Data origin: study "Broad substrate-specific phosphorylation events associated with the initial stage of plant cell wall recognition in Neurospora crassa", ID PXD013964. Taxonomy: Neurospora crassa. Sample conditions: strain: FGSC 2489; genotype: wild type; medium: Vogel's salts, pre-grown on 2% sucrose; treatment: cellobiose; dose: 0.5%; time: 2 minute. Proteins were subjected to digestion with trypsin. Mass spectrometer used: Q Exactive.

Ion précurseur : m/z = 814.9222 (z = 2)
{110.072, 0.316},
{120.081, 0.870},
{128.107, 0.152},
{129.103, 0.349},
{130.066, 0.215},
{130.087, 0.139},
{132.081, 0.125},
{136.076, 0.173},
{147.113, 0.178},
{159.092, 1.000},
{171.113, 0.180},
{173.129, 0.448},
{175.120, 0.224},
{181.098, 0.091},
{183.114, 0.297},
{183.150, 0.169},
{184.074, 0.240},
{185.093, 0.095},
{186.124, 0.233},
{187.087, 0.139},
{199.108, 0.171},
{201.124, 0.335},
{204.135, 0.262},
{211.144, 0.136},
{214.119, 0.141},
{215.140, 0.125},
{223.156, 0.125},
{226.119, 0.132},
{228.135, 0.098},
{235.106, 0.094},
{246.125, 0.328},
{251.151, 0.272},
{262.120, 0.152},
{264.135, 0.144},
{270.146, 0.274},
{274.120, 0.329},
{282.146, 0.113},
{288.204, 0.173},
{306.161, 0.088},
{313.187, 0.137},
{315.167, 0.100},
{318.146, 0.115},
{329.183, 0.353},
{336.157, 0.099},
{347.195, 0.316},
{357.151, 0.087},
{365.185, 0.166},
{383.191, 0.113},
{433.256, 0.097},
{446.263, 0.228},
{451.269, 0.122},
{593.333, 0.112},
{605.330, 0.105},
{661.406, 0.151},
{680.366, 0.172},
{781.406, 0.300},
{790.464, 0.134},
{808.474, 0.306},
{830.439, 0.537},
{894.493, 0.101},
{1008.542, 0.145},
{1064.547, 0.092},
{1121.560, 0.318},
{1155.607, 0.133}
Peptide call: VTSWFNITSFVE[Methyl]GK - highly likely, 90%
Modified residues: methylation on E12
Elemental formula: C77H113N17O22
Explained intensity: 55%
Backbone bonds with an ion: 11 of 13
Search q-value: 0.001
Protein: SsDNA binding protein (NCU00137, U9W337)
Position in protein: 138-151
Measured neutral mass: 1627.830 Da
Order not fixed by the main ion series: V1-T2, S3-W4
Interpreted peaks: 120.081: Imm-F | 129.103: y1-H2O | 130.087: y1-NH3 | 147.113: y1 | 159.092: Imm-W | 173.129: a2 | 183.114: b2-H2O | 186.124: y2-H2O | 201.124: b2 | 204.135: y2 | 215.140: internal IT | 228.135: internal NI | 246.125: internal SW-CO | 262.120: internal FN | 270.146: b3-H2O | 274.120: internal SW | 318.146: internal TSF-H2O | 329.183: y3-H2O | 336.157: internal TSF | 347.195: y3 | 446.263: y4 | 593.333: y5 | 680.366: y6 | 781.406: y7 | 894.493: y8 | 1008.542: y9 | 1155.607: y10